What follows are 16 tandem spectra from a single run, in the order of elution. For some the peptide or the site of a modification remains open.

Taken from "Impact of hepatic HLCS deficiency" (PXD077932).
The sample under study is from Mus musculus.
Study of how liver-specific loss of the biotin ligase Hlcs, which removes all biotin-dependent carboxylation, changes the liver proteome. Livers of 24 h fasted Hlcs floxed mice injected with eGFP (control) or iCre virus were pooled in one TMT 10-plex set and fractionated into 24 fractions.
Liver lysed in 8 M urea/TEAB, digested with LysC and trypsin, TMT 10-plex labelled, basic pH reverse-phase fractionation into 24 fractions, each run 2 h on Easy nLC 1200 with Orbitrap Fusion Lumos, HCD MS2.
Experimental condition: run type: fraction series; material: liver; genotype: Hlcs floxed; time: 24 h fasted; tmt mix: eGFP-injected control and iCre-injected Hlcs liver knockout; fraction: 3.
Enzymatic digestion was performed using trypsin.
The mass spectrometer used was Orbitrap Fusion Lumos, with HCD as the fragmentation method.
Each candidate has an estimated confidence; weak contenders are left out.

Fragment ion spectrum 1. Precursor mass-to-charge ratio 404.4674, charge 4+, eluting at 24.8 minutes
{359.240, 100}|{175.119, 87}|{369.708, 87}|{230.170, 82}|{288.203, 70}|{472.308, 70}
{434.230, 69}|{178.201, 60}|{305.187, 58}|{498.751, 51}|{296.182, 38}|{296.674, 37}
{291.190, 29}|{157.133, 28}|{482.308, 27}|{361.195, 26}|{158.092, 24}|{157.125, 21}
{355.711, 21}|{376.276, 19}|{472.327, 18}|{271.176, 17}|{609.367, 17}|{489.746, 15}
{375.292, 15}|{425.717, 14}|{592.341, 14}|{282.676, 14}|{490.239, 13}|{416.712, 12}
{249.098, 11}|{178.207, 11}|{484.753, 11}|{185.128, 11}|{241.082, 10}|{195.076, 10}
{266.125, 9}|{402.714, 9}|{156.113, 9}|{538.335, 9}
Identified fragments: 175.119 = y1 +R, 288.203 = y2 +L, 359.240 = y3 +A, 472.327 = y4 +L, 472.308 = b2 +K(+229.16)N, 609.367 = b3 +H, 305.187 = b3(2+), 369.708 = b4(2+) +E, 434.230 = b5(2+) +E, 498.751 = b6(2+) +E, 158.092 = y1-17, 271.176 = y2-17, 592.341 = b3-17, 296.182 = b3-18(2+), 296.674 = b3-17(2+), 361.195 = b4-17(2+), 425.717 = b5-17(2+), 489.746 = b6-18(2+), 490.239 = b6-17(2+), 157.133 = int LA-28, 185.128 = int LA, 230.170 = tag ion
Best hit: K(+229.16)NHEEEM(+15.99)LALR, possible; alternatively (+229.16)-KNHEEEM(+15.99)LALR, unlikely
The doubt is over which residue is modified.
Observed mass: 1613.840 Da

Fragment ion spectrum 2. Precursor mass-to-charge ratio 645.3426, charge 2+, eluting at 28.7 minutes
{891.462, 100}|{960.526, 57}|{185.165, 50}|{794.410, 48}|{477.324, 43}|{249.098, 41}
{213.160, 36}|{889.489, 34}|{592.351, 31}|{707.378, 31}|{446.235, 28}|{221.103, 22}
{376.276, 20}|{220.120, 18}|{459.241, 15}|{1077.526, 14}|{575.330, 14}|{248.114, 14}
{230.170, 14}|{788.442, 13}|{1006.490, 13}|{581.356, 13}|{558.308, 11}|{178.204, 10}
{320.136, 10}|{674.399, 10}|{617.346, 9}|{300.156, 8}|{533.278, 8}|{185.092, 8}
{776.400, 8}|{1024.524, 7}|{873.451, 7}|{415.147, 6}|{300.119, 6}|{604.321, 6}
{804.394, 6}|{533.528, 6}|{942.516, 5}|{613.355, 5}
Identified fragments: 376.276 = y1 +K(+229.16), 477.324 = y2 +T, 592.351 = y3 +D, 707.378 = y4 +D, 794.410 = y5 +S, 891.462 = y6 +P, 446.235 = y6(2+), 1006.490 = y7 +D, 1077.526 = y8 +A, 213.160 = b2 +VL, 575.330 = y3-17, 776.400 = y5-18, 873.451 = y6-18, 185.165 = a2, 185.092 = int PS, 300.119 = int DPS, 300.156 = int LAD, 415.147 = int DPSD, 230.170 = tag ion
Best hit: VLADPSDDTK(+229.16), confident
Precursor mass error: -0.5 ppm | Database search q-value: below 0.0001 | Taxon: Mus musculus | Observed mass: 1288.671 Da

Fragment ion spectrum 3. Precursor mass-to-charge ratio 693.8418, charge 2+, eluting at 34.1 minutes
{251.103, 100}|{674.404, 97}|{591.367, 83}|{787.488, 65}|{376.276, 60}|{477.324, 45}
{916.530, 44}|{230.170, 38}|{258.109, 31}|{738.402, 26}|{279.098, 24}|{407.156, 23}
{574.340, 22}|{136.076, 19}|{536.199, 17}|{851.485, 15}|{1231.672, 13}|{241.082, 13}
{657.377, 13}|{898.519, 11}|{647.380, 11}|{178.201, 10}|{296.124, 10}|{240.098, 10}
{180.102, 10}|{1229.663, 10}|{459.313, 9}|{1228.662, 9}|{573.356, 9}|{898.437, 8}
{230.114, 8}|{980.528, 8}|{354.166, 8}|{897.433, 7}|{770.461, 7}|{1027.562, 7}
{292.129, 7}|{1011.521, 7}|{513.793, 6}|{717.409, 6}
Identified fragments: 376.276 = y1 +K(+229.16), 477.324 = y2 +T, 591.367 = y3 +N, 738.402 = y4 +M(+15.99), 851.485 = y5 +L, 980.528 = y6 +E, 279.098 = b2 +DY, 407.156 = b3 +Q, 536.199 = b4 +E, 459.313 = y2-18, 573.356 = y3-18, 574.340 = y3-17, 674.404 = y4-64, 787.488 = y5-64, 916.530 = y6-64, 251.103 = a2, 230.114 = int QE-28, 240.098 = int QE-18, 258.109 = int QE, 292.129 = int YQ, 136.076 = immonium Y, 230.170 = tag ion
Best hit: DYQELM(+15.99)NTK(+229.16), confident
Precursor mass error: -0.7 ppm | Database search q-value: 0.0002 | Observed mass: 1385.669 Da

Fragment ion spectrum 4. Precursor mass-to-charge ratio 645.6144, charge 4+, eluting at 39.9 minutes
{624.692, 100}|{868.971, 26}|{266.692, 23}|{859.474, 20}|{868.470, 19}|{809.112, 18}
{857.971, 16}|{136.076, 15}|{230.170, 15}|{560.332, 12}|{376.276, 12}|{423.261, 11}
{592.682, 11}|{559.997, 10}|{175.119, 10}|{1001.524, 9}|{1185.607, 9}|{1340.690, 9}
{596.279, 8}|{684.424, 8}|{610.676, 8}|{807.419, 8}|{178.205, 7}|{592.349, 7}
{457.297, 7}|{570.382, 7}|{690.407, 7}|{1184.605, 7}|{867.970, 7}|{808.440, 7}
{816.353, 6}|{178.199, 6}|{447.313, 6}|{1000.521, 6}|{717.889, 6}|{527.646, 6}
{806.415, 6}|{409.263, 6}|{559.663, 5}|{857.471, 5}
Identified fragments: 175.119 = y1 +R, 596.279 = y6, 806.415 = y8 +PI, 1000.521 = y10 +PP, 1184.605 = y12 +P(+15.99)A, 867.970 = y17(2+), 423.261 = b3(2+) +(+229.16)-K(+229.16)EE, 559.663 = b11(3+), 136.076 = immonium Y, 230.170 = tag ion, 559.997 = b11(3+)+i, 560.332 = b11(3+)+2i, 1185.607 = y12+i
Best hit: (+229.16)-K(+229.16)EEPPSLRP(+15.99)APPPISGGGYR, unlikely
Observed mass: 2578.428 Da

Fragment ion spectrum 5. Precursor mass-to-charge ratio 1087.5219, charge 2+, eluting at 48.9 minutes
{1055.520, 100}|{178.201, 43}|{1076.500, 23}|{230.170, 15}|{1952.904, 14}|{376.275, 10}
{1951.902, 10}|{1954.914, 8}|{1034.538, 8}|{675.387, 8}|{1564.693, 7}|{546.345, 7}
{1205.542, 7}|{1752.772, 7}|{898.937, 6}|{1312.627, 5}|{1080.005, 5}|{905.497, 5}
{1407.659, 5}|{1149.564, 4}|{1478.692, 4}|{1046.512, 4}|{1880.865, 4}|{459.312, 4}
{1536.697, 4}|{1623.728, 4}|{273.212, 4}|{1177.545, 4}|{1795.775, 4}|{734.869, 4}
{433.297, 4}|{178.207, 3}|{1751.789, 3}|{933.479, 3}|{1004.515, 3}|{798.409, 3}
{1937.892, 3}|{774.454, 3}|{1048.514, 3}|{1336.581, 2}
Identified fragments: 376.275 = y1 +K(+229.16), 798.409 = b7, 1076.500 = b9 +YD, 1205.542 = b10 +E, 1336.581 = b11 +M, 1564.693 = b13 +VE, 459.312 = y2-64, 546.345 = y3-64, 675.387 = y4-64, 774.454 = y5-64, 905.497 = y6-64, 1034.538 = y7-64, 1149.564 = y8-64, 1312.627 = y9-64, 1177.545 = a10, 1536.697 = a13, 1055.520 = p-64(2+), 230.170 = tag ion
Best hit: LAEQAERYDEMVESM(+15.99)K(+229.16), likely
Observed mass: 2173.029 Da

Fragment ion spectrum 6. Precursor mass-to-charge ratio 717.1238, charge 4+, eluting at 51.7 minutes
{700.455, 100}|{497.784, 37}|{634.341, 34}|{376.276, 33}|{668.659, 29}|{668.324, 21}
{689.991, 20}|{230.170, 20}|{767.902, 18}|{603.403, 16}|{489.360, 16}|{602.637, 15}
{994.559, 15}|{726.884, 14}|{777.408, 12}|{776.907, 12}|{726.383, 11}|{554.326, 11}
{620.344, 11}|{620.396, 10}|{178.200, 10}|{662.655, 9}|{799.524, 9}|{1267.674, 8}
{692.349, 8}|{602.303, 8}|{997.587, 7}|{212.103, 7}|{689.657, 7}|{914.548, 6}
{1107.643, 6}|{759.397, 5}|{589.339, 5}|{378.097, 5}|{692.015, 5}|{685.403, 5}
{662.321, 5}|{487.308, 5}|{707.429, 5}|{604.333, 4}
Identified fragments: 376.276 = y1 +K(+229.16), 489.360 = y2 +I, 603.403 = y3 +N, 700.455 = y4 +P, 799.524 = y5 +V, 914.548 = y6 +D, 994.559 = b4, 497.784 = b4(2+), 1107.643 = b5 +I, 554.326 = b5(2+), 1267.674 = b6 +C(+57.02), 634.341 = b6(2+), 726.383 = b8(2+) +PS, 776.907 = b9(2+) +T, 602.303 = b11(3+) +HN(+0.98), 689.657 = b13(3+) +M(+15.99)D, 997.587 = y7-64, 767.902 = b9-18(2+), 212.103 = int PN, 378.097 = int N(+0.98)M(+15.99)D, 230.170 = tag ion, 602.637 = b11(3+)+i, 726.884 = b8(2+)+i, 777.408 = b9(2+)+i
Best hit: (+229.16)-K(+229.16)YEDIC(+57.02)PSTHN(+0.98)M(+15.99)DVPNIK(+229.16), probable
Precursor mass error: +0.1 ppm | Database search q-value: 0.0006 | Observed mass: 2864.466 Da

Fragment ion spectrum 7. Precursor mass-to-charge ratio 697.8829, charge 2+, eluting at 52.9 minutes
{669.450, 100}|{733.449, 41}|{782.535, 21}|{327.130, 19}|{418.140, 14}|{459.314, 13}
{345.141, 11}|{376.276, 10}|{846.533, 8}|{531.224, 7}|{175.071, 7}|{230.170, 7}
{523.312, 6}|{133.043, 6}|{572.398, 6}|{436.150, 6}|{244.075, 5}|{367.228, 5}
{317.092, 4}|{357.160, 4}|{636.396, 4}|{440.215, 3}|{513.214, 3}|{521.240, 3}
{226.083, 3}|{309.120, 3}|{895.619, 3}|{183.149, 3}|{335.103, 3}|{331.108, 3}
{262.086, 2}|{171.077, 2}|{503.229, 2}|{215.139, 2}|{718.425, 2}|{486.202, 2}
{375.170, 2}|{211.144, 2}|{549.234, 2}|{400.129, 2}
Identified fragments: 376.276 = y1 +K(+229.16), 523.312 = y2 +M(+15.99), 636.396 = y3 +L, 733.449 = y4 +P, 846.533 = y5 +I, 175.071 = b2 +SS, 335.103 = b3 +C(+57.02), 436.150 = b4 +T, 549.234 = b5 +I, 459.314 = y2-64, 572.398 = y3-64, 669.450 = y4-64, 782.535 = y5-64, 895.619 = y6-64, 317.092 = b3-18, 418.140 = b4-18, 531.224 = b5-18, 521.240 = a5, 357.160 = int C(+57.02)TI-18, 375.170 = int C(+57.02)TI, 133.043 = immonium C(cam), 230.170 = tag ion
Best hit: SSC(+57.02)TIIPLM(+15.99)K(+229.16), confident
Precursor mass error: +0.0 ppm | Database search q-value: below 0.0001 | Taxon: Mus musculus | Observed mass: 1393.751 Da

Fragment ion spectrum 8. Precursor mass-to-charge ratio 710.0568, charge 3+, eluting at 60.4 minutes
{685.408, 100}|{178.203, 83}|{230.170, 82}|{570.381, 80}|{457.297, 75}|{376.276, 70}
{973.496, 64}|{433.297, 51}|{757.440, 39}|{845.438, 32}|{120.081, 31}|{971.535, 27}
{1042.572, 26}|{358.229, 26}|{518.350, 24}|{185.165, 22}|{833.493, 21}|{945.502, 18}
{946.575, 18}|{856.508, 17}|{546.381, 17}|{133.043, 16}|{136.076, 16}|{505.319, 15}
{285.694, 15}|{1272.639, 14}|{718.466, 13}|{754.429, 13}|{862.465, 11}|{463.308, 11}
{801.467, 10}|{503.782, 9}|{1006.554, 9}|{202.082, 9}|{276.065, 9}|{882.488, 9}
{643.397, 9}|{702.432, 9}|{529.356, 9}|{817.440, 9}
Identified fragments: 376.276 = y1 +K(+229.16), 433.297 = y2 +G, 546.381 = y3 +L, 643.397 = y4 +N(-17.03), 757.440 = y5 +N, 856.508 = y6 +V, 971.535 = y7 +D, 1042.572 = y8 +A, 358.229 = b1 +(+229.16)-Q, 457.297 = b2 +V, 570.381 = b3 +I, 685.408 = b4 +D, 845.438 = b5 +C(+57.02), 973.496 = b6 +Q, 1272.639 = b9 +LAD, 529.356 = y3-17, 817.440 = a5, 945.502 = a6, 276.065 = int DC(+57.02), 133.043 = immonium C(cam), 230.170 = tag ion
Best hit: (+229.16)-QVIDC(+57.02)QLADVNN(-17.03)LGK(+229.16), possible; alternatively (+229.16)-QVIDC(+57.02)QLADVN(-17.03)NLGK(+229.16), unlikely
The doubt is over which residue is modified.
Observed mass: 2127.149 Da

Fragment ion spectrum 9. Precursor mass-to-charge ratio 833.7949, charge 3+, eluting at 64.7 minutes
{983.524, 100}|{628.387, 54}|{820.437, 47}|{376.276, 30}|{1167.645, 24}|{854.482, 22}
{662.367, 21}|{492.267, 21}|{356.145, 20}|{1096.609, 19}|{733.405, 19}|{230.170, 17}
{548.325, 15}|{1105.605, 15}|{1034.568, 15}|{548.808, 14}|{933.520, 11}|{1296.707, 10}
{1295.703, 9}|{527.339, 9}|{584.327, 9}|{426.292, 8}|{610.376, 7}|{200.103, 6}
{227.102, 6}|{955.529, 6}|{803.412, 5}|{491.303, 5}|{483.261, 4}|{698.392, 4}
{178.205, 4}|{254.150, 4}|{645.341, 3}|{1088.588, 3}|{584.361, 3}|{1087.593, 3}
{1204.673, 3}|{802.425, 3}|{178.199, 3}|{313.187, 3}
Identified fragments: 376.276 = y1 +K(+229.16), 491.303 = y2 +D, 548.325 = y3 +G, 662.367 = y4 +N, 733.405 = y5 +A, 820.437 = y6 +S, 933.520 = y7 +I, 1034.568 = y8 +T, 1105.605 = y9 +A, 1204.673 = y10 +V, 426.292 = b2 +(+229.16)-PV, 527.339 = b3 +T, 628.387 = b4 +T, 854.482 = b6 +PE, 983.524 = b7 +E, 1096.609 = b8 +I, 1167.645 = b9 +A, 1295.703 = b10 +Q, 645.341 = y4-17, 802.425 = y6-18, 803.412 = y6-17, 1087.593 = y9-18, 1088.588 = y9-17, 610.376 = b4-18, 955.529 = a7, 200.103 = int AQ, 227.102 = int PE, 313.187 = int IAQ, 356.145 = int PEE, 230.170 = tag ion, 1296.707 = b10+i
Best hit: (+229.16)-PVTTPEEIAQVATISANGDK(+229.16), confident
Precursor mass error: -0.2 ppm | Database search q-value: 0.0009 | Taxon: Mus musculus | Observed mass: 2498.363 Da

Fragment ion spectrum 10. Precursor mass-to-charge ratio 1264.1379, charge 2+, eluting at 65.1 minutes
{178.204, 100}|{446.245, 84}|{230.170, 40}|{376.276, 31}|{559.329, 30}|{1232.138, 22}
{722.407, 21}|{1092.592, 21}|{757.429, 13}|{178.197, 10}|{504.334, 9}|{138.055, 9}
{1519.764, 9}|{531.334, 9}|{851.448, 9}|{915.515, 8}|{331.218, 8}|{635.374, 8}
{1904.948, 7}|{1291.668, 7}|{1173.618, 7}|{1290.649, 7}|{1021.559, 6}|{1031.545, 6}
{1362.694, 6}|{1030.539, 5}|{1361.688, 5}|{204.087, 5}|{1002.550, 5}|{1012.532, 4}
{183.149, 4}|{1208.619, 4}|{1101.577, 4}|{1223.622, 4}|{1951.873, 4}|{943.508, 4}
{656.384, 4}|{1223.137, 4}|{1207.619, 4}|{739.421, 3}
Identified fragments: 376.276 = y1 +K(+229.16), 504.334 = y2 +Q, 635.374 = y3 +M, 722.407 = y4 +S, 851.448 = y5 +E, 1021.559 = y7 +GL, 1092.592 = y8 +A, 1207.619 = y9 +D, 331.218 = b1 +(+229.16)-T, 446.245 = b2 +D, 559.329 = b3 +L, 656.384 = b4 +P, 757.429 = b5 +T, 943.508 = b6 +W, 1030.539 = b7 +S, 1101.577 = b8 +A, 1290.649 = y10-64, 1361.688 = y11-64, 1519.764 = y13-64, 739.421 = b5-18, 1012.532 = b7-18, 531.334 = a3, 915.515 = a6, 1002.550 = a7, 230.170 = tag ion, 1031.545 = b7+i, 1208.619 = y9+i, 1362.694 = y11-64+i
Best hit: (+229.16)-TDLPTWSAAM(+15.99)DAGLESMQK(+229.16) at M+1, confident
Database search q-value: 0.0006 | Taxon: Mus musculus | Observed mass: 2526.261 Da (M+1 peak)

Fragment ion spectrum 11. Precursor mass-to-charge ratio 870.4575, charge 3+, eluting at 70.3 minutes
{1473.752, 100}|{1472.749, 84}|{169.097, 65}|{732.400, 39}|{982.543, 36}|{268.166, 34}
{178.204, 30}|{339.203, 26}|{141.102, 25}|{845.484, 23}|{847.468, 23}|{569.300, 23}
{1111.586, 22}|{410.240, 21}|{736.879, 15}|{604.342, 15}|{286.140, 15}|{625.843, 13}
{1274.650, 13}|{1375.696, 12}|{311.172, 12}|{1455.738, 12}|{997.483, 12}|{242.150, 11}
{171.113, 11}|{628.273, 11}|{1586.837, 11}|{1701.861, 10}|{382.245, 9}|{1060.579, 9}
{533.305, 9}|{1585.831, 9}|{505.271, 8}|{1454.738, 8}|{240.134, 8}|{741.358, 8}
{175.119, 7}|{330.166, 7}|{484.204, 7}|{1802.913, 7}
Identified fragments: 175.119 = y1 +R, 736.879 = y14(2+), 171.113 = b2 +GL, 569.300 = b11(2+), 1455.738 = y14-17
Best hit: GLGLDDALEPRQASQGMVGQLAARR, possible; alternatively (+229.16)-PGPC(+57.02)RSPRPGPATAPAPPPSQER, unlikely
The evidence is split between these peptides.
Observed mass: 2608.351 Da

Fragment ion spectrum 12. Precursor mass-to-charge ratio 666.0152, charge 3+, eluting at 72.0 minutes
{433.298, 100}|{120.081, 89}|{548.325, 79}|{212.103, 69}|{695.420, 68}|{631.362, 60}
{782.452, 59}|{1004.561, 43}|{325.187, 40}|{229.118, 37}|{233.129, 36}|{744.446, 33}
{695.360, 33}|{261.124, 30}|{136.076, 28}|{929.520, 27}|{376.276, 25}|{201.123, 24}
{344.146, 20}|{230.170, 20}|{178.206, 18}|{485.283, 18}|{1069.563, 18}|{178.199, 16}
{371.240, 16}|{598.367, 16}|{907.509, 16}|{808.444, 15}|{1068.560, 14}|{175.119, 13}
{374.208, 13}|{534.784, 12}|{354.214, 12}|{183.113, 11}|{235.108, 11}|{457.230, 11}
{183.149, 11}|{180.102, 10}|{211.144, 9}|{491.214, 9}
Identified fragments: 376.276 = y1 +K(+229.16), 433.298 = y2 +G, 548.325 = y3 +D, 695.360 = y4 +M(+15.99), 808.444 = y5 +L, 1068.560 = y7 +PY, 534.784 = y7(2+), 229.118 = b2 +LD, 457.230 = b4 +LD, 631.362 = y4-64, 744.446 = y5-64, 907.509 = y6-64, 1004.561 = y7-64, 201.123 = a2, 325.187 = int PNL, 344.146 = int DLD, 374.208 = int LPY, 491.214 = int DLDF, 120.081 = immonium F, 136.076 = immonium Y, 230.170 = tag ion, 1069.563 = y7+i
Best hit: LDLDFPNLPYLM(+15.99)DGK(+229.16), confident
Precursor mass error: +0.6 ppm | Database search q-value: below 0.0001 | Taxon: Mus musculus | Observed mass: 1995.024 Da

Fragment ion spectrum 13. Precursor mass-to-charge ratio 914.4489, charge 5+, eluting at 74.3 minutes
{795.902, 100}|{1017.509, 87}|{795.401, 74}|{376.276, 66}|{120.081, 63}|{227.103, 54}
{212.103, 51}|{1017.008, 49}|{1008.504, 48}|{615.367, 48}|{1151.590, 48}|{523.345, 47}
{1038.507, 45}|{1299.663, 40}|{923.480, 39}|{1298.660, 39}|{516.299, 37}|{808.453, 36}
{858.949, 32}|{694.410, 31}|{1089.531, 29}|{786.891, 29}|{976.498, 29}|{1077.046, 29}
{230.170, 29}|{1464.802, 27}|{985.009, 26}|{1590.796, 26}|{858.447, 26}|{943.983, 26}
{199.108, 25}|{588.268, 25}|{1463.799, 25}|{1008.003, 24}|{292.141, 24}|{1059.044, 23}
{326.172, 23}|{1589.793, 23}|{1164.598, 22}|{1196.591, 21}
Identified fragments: 376.276 = y1 +K(+229.16), 523.345 = y2 +F, 694.410 = y4 +GN, 808.453 = y5 +N, 923.480 = y6 +D, 1038.507 = y7 +D, 1151.590 = y8 +L, 1298.660 = y9 +F, 1589.793 = y12 +PGH, 795.401 = y12(2+), 516.299 = b3 +(+229.16)-GTQ, 615.367 = b4 +V, 1463.799 = b12, 858.447 = b14(2+) +HD, 1017.008 = b17(2+) +STE, 786.891 = y12-17(2+), 1008.003 = b17-18(2+), 1008.504 = b17-17(2+), 199.108 = int PE-28, 212.103 = int PN, 227.103 = int PE, 292.141 = int PGH, 326.172 = int PEV, 588.268 = int PEVFD, 120.081 = immonium F, 230.170 = tag ion, 795.902 = y12(2+)+i, 858.949 = b14(2+)+i, 1017.509 = b17(2+)+i, 1299.663 = y9+i, 1464.802 = b12+i, 1590.796 = y12+i
Best hit: (+229.16)-GTQVM(+15.99)TSLTSVLHDSTEFPNPEVFDPGHFLDDNGNFK(+229.16) at M+1, probable
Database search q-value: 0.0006 | Observed mass: 4567.208 Da (M+1 peak)

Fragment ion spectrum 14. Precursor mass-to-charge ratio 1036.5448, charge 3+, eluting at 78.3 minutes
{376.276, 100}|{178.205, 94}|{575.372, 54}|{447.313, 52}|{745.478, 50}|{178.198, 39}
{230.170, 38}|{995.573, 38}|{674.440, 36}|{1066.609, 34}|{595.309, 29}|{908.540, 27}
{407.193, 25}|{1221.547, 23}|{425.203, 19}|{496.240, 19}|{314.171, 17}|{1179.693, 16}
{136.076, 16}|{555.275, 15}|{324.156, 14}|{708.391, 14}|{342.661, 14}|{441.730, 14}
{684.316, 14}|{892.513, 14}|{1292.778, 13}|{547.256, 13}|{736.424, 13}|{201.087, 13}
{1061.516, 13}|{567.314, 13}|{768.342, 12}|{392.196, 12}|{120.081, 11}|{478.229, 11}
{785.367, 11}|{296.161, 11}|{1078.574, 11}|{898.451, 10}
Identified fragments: 376.276 = y1 +K(+229.16), 447.313 = y2 +A, 575.372 = y3 +Q, 674.440 = y4 +V, 745.478 = y5 +A, 908.540 = y6 +Y, 995.573 = y7 +S, 1066.609 = y8 +A, 1179.693 = y9 +L, 1292.778 = y10 +L, 201.087 = b2 +EA, 314.171 = b3 +I, 785.367 = b7, 898.451 = b8 +I, 1061.516 = b9 +Y, 1221.547 = b10 +C(+57.02), 296.161 = b3-18, 768.342 = b7-17, 324.156 = int PPE, 425.203 = int PPET, 496.240 = int PPETA, 595.309 = int PPETAV, 136.076 = immonium Y, 230.170 = tag ion
Best hit: EAILNDEIYC(+57.02)PPETAVLLASYAVQAK(+229.16), confident
Precursor mass error: +0.8 ppm | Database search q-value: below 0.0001 | Taxon: Mus musculus | Observed mass: 3106.613 Da

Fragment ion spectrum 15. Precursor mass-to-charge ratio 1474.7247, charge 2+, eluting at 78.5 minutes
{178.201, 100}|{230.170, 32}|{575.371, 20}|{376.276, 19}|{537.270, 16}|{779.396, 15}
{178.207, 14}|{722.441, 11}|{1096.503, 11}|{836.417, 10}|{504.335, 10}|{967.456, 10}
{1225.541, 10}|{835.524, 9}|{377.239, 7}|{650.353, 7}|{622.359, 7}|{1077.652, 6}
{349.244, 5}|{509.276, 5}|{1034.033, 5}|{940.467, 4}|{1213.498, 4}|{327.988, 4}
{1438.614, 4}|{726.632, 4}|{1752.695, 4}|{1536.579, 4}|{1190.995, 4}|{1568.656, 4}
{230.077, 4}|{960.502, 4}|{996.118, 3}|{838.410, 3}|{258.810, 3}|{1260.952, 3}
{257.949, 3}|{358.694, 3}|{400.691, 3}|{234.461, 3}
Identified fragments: 376.276 = y1 +K(+229.16), 504.335 = y2 +Q, 575.371 = y3 +A, 722.441 = y4 +F, 835.524 = y5 +I, 1077.652 = y7 +EL, 377.239 = b1 +(+229.16)-F, 537.270 = b2 +C(+57.02), 650.353 = b3 +L, 779.396 = b4 +E, 836.417 = b5 +G, 967.456 = b6 +M, 1096.503 = b7 +E, 1225.541 = b8 +E, 1438.614 = b11-18, 349.244 = a1, 509.276 = a2, 622.359 = a3, 230.170 = tag ion
Best hit: (+229.16)-FC(+57.02)LEGMEESGSEGLDELIFAQK(+229.16) at M+1, confident
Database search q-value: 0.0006 | Taxon: Mus musculus | Observed mass: 2947.435 Da (M+1 peak)

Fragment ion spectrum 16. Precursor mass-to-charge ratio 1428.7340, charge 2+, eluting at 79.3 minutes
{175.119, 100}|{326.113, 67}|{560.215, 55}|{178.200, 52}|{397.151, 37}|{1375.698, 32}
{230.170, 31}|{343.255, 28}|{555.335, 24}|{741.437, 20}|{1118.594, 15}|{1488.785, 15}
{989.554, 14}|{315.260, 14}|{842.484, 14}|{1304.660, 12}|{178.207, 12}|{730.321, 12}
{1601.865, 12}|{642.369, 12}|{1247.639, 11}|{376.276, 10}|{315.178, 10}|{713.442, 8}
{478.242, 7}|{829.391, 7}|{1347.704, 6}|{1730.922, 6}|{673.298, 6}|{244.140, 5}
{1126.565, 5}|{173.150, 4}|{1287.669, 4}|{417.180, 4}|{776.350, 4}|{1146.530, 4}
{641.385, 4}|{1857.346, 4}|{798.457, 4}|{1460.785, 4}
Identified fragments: 175.119 = y1 +R, 326.113 = y2 +C(+47.98), 397.151 = y3 +A, 560.215 = y4 +Y, 673.298 = y5 +I, 730.321 = y6 +G, 829.391 = y7 +V, 1126.565 = y10 +PLS, 343.255 = b1 +(+229.16)-L, 555.335 = b3 +PD, 642.369 = b4 +S, 741.437 = b5 +V, 842.484 = b6 +T, 989.554 = b7 +F, 1118.594 = b8 +E, 1247.639 = b9 +E, 1304.660 = b10 +G, 1375.698 = b11 +A, 1488.785 = b12 +L, 1601.865 = b13 +I, 1730.922 = b14 +E, 315.260 = a1, 713.442 = a5, 1347.704 = a11, 1460.785 = a12, 230.170 = tag ion
Best hit: (+229.16)-LPDSVTFEEGALIEPLSVGIYAC(+47.98)R, probable
Precursor mass error: +2.4 ppm | Taxon: Mus musculus | Observed mass: 2855.453 Da